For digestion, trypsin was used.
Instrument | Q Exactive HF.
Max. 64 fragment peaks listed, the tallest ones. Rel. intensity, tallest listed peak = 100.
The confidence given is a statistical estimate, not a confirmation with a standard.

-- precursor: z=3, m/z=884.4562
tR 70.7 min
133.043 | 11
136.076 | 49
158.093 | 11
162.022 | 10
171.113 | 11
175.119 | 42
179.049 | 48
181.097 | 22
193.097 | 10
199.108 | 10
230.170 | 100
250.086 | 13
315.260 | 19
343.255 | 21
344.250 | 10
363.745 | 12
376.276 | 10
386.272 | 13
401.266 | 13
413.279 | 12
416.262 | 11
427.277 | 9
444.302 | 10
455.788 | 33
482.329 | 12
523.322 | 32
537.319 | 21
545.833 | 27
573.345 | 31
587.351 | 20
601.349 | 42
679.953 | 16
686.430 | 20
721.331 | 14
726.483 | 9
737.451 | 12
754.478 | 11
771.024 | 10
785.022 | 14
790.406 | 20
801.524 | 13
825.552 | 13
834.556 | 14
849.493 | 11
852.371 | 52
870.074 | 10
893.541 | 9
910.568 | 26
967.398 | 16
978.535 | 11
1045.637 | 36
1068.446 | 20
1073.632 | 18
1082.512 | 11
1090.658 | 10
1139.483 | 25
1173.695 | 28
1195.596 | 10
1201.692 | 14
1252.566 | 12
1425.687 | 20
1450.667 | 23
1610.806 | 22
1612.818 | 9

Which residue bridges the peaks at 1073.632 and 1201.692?
Here the gap is 128.060, a match for glutamine (Q) with its residue mass of 128.059.

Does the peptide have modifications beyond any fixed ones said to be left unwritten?
Yes, it bears a TMT 6/10/11-plex tag on the N-terminus.

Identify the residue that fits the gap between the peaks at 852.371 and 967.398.
The step is 115.027; aspartate (D) has residue mass 115.027 and matches it.

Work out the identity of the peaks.
ion	m/z
y(1)	175.119
y(6)	721.331
y(7)	852.371
y(8)	967.398
y(9)	1068.446
y(10)	1139.483
y(11)	1252.566
y(13)	1450.667
b(1)	386.272
b(5)	754.478
b(6)++	427.277
b(7)	910.568
b(7)++	455.788
b(8)	1073.632
b(8)++	537.319
b(9)	1201.692
b(9)++	601.349
y(1)-NH3	158.093
b(2)-NH3	482.329
b(5)-NH3	737.451
b(7)-NH3	893.541
a(5)	726.483
a(8)	1045.637
a(9)	1173.695
immonium Y	136.076
whole tag	230.170

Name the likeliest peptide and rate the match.
[TMT6plex]-RIPSAVGYQPTLATDMGTMQER
Estimated confidence: firm, 99%

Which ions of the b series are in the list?
b1, b5, b6, b7, b8 and b9.